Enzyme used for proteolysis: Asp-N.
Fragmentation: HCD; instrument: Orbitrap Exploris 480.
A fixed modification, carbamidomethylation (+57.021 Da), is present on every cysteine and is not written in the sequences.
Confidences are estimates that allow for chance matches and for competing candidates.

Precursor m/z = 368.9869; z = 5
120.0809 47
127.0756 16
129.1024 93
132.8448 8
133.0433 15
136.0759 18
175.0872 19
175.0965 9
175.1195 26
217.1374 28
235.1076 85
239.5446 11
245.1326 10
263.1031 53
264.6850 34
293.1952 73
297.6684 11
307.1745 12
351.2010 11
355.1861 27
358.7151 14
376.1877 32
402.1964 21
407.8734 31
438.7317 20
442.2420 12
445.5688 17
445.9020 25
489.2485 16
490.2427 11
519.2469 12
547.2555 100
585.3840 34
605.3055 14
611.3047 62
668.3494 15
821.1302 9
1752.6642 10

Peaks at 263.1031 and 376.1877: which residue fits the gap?
A difference of 113.0846 is observed; it matches leucine or isoleucine (L/I), residue mass 113.0841.

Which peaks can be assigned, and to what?
175.1195 -> y1 +R, 264.6850 -> y4^2 +PKK, 585.3840 -> y5 +G, 293.1952 -> y5^2, 358.7151 -> y6^2 +M, 438.7317 -> y7^2 +C, 547.2555 -> y9^2 +GC, 611.3047 -> y10^2 +K, 407.8734 -> y10^3, 445.5688 -> y11^3 +I, 489.2485 -> y12^3 +M, 263.1031 -> b2 +DF, 376.1877 -> b3 +I, 235.1076 -> a2, 217.1374 -> internal IM-CO, 245.1326 -> internal IM, 120.0809 -> imm F, 133.0433 -> imm C(cam), 445.9020 -> y11^3 isotope

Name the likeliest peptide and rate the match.
DFIMIKGCCMGPKKR
Estimated probability: 99%

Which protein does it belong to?
60S ribosomal protein L3 (LOC113506956, A0A7E5WYP5), residues 329 to 343.

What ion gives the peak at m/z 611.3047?
The signal at m/z 611.3047 is annotated y10^2: the last 10 residues (KGCCMGPKKR), charge 2+.

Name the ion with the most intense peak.
m/z: 547.2555 | Ion: y9^2 | Description: the last 9 residues (GCCMGPKKR), charge 2+

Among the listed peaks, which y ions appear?
y1, y4, y5, y6, y7, y9, y10, y11 and y12.